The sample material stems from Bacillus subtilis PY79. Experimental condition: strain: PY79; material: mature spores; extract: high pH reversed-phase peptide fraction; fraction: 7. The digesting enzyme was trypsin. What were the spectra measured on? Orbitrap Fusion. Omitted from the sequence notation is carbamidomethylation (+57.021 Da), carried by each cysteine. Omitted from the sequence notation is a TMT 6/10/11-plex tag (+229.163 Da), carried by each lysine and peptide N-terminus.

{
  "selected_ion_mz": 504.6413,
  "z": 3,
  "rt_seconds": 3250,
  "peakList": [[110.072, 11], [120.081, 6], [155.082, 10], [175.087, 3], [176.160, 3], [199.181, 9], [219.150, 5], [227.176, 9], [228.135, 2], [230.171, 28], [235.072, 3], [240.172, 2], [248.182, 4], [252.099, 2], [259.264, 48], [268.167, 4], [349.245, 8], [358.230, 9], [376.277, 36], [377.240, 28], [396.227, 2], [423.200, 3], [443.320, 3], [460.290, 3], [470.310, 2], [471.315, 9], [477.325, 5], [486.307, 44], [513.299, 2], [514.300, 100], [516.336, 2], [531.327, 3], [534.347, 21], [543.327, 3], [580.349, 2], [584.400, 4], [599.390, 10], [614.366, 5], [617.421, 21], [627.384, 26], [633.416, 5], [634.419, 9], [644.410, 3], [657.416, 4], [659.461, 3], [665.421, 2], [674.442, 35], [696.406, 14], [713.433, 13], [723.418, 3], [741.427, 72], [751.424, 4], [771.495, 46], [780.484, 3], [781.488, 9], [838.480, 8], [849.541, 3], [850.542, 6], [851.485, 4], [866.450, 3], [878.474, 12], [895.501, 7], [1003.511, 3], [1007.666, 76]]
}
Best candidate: FHLNPGLQK
Conf.: 99%
Modifications: only the fixed ones
Calculated mass: 1510.9026 Da
Mass error: -0.3 ppm
Explained intensity: 63%
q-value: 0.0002
Source protein: Putative Rieske 2Fe-2S iron-sulfur protein YhfW (yhfW, O07622)
Stretches of unproven order: L7-Q8
Assignments: y1 +K = 376.277 | y3 +LQ = 617.421 | y4 +G = 674.442 | y5 +P = 771.495 | b1 +F = 377.240 | b2 +H = 514.300 | b3 +L = 627.384 | b4 +N = 741.427 | b5 +P = 838.480 | b6 +G = 895.501 | y4-NH3 = 657.416 | b4-H2O = 723.418 | b6-NH3 = 878.474 | a1 = 349.245 | a2 = 486.307 | a3 = 599.390 | a4 = 713.433 | int PG = 155.082 | int LN = 228.135 | int PGL = 268.167 | int PGLQ = 396.227 | immonium H = 110.072 | immonium F = 120.081 | intact tag = 230.171